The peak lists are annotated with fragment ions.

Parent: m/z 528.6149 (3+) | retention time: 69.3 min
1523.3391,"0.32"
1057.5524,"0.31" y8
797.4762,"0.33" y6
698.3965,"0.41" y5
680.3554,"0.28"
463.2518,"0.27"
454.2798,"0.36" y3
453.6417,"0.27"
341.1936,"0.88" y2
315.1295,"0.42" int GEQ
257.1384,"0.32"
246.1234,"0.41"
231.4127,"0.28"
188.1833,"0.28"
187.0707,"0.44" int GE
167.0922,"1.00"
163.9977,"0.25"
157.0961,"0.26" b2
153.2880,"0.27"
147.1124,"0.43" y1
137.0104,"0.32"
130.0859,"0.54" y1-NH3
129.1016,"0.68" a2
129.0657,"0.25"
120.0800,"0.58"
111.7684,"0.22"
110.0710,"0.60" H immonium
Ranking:
1) VGEQLMEVLMLH[Carbamidomethyl]K	more likely than not, 75%
Neutral mass: 1582.823 Da

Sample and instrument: Organism(s): Escherichia coli. Proteins were proteolysed with trypsin. Spectra were recorded on Q Exactive using HCD fragmentation.